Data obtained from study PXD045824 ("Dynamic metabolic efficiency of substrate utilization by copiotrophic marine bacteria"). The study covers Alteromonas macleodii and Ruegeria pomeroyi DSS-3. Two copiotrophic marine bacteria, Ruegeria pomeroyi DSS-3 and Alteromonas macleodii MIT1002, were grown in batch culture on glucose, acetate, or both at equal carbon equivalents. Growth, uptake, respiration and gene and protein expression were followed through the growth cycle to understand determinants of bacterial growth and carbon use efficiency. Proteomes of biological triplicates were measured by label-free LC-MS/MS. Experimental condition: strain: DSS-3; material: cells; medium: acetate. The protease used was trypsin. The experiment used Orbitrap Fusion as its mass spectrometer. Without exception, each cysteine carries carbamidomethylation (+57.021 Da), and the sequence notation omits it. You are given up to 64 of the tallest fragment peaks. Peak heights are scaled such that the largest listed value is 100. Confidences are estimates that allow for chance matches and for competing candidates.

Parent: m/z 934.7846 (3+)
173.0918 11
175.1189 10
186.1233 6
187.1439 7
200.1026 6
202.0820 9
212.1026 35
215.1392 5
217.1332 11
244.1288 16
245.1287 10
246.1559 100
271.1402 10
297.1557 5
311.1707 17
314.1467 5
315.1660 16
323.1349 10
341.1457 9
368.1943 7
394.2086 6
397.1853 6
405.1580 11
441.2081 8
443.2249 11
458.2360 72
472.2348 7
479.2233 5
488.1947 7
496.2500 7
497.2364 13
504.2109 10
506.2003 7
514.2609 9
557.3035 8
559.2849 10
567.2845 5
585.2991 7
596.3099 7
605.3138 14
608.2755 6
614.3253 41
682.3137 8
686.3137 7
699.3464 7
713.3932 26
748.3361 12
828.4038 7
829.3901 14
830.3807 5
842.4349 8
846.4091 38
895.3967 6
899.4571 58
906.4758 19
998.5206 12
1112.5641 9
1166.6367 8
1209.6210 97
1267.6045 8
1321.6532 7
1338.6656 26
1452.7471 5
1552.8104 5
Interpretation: TAAAQAANFPFCTIEPNVGEVGVPDAR (confidence 99%)
Intensity explained: 85%
Cleavages seen: 20 of 26
Protein: Ribosome-binding ATPase YchF (ychF, Q5LV85)
Position in protein: 25-51
Organism: Ruegeria pomeroyi
Neutral mass: 2801.332 Da
Stretches of unproven order: T1-A2, P10-I14, P24-D25
Assigned peaks: {"175.1189": "y1", "246.1559": "y2", "458.2360": "y4", "557.3035": "y5", "614.3253": "y6", "713.3932": "y7", "842.4349": "y8", "899.4571": "y9", "998.5206": "y10", "1112.5641": "y11", "1209.6210": "y12", "605.3138": "y12(2+)", "1338.6656": "y13", "173.0918": "b2", "244.1288": "b3", "315.1660": "b4", "443.2249": "b5", "514.2609": "b6", "585.2991": "b7", "699.3464": "b8", "846.4091": "b9", "441.2081": "y4-NH3", "596.3099": "y6-H2O", "297.1557": "b4-H2O", "496.2500": "b6-H2O", "497.2364": "b6-NH3", "567.2845": "b7-H2O", "682.3137": "b8-NH3", "828.4038": "b9-H2O", "829.3901": "b9-NH3", "187.1439": "internal TI-CO", "200.1026": "internal AQ", "212.1026": "internal PN", "215.1392": "internal TI", "217.1332": "internal FP-CO", "245.1287": "internal FP", "271.1402": "internal AAQ", "311.1707": "internal PNV", "323.1349": "internal EPN-H2O", "341.1457": "internal EPN", "368.1943": "internal PNVG", "405.1580": "internal PFC", "504.2109": "internal CTIE", "748.3361": "internal PFCTIE"}